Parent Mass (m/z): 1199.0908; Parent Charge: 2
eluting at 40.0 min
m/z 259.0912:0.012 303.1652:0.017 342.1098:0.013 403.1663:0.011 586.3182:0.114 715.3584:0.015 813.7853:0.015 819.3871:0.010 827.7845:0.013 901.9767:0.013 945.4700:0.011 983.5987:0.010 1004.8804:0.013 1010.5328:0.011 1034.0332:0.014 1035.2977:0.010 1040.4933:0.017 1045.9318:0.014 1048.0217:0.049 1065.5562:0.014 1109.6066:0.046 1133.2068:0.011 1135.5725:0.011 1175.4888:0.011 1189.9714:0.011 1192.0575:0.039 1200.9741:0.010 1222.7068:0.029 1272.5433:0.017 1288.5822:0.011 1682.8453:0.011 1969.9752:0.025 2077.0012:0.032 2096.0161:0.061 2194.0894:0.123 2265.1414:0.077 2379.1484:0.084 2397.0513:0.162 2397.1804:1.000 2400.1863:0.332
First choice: AMEAPLRQIVLNC[Carbamidomethyl]GEEPSVVAN
Match probability: 0.90
Elemental formula: C101H169N29O34S2 | Mass error: -6.6 ppm | Backbone bonds with an ion: 9 of 21 | Protein match: Chaperonin GroEL (groEL, P0A6F7) | Protein positions: 446-467 | Taxon: Escherichia coli | Termini: one end was not made by the enzyme
Fragment annotation: y_3 303.1652, b_4 403.1663, y_6 586.3182, y_7 715.3584, b_9 1010.5328, b_19²⁺ 1048.0217, b_10 1109.6066, y_11 1175.4888, b_11 1222.7068, y_12 1288.5822, b_15 1682.8453, b_19-H2O 2077.0012, b_20 2194.0894, b_21 2265.1414, parent 2397.1804

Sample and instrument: Species listed for the study: Saccharomyces cerevisiae and Escherichia coli str. K-12 substr. W3110. The sample: extract: newly synthesised protein eluate (amino acid-blocked streptavidin beads). Digest: trypsin. Tandem mass spectra were obtained on Bruker Daltonics timsTOF series.